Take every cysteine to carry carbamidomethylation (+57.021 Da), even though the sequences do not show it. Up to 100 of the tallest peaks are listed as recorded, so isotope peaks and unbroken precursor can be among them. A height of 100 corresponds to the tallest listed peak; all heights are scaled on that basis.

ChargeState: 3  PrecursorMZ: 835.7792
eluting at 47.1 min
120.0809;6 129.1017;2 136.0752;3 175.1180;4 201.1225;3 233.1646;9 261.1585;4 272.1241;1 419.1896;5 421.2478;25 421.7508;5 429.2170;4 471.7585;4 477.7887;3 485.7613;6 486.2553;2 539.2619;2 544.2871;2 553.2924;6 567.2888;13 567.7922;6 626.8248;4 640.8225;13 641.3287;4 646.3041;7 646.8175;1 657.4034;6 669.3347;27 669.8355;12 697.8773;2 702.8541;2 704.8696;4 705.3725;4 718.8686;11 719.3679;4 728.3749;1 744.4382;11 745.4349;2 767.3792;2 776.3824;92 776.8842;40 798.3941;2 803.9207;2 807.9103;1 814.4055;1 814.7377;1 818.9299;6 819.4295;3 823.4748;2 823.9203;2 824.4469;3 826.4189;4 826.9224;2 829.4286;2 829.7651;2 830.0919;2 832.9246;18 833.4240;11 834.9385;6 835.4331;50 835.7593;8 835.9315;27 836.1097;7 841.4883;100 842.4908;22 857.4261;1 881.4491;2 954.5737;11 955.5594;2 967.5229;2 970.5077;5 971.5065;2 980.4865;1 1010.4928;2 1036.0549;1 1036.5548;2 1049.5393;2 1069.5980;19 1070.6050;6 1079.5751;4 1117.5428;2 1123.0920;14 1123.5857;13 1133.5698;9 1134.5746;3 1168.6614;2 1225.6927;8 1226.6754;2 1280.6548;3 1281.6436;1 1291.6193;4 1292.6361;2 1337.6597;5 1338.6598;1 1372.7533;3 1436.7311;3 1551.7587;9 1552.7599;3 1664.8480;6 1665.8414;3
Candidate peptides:
#1 FLSSHRELYFGVDLPSGNLVVR 0.99
Modifications: none; Formula: C115H177N31O32; Calculated monoisotopic mass: 2504.3176 Da; Cleavages seen: 17 of 21; Precursor neutral mass: 2504.316 Da; Order not fixed by the main ion series: F1-L2, G17-N18, L19-V21
Explained peaks: F immonium (120.0809), Y immonium (136.0752), y1 (175.1180), int(LS) (201.1225), a2 (233.1646), b2 (261.1585), int(GVD) (272.1241), int(FGVD) (419.1896), y8(2+) (421.2478), y8(2+) M+1 (421.7508), b7(2+) (429.2170), y9(2+) (477.7887), b8(2+) (485.7613), b9(2+) (567.2888), b9(2+) M+1 (567.7922), b10(2+) (640.8225), b10(2+) M+1 (641.3287), y6 (657.4034), b11(2+) (669.3347), b11(2+) M+1 (669.8355), b12(2+) (718.8686), b12(2+) M+1 (719.3679), b6 (728.3749), y7 (744.4382), y7 M+1 (745.4349), b13-18(2+) (767.3792), b13(2+) (776.3824), b13(2+) M+1 (776.8842), y8-18 (823.4748), b14-18(2+) (823.9203), a7 (829.4286), b14(2+) (832.9246), b14(2+) M+1 (833.4240), y8 (841.4883), y8 M+1 (842.4908), b7 (857.4261), b15(2+) (881.4491), y9 (954.5737), y17(2+) (967.5229), b8 (970.5077), b8 M+1 (971.5065), b18(2+) (1010.4928), y18(2+) (1036.0549), y18(2+) M+1 (1036.5548), y10 (1069.5980), y10 M+1 (1070.6050), y19(2+) (1079.5751), y20(2+) (1123.0920), y20(2+) M+1 (1123.5857), b9 (1133.5698), b9 M+1 (1134.5746), y11 (1168.6614), y12 (1225.6927), b10 (1280.6548), b11 (1337.6597), b11 M+1 (1338.6598), y13 (1372.7533), b12 (1436.7311), b13 (1551.7587), b13 M+1 (1552.7599), b14 (1664.8480), b14 M+1 (1665.8414)

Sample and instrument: Conditions of this sample: run type: standard. How were the ions fragmented? By HCD. Sample: chemically synthesised peptides.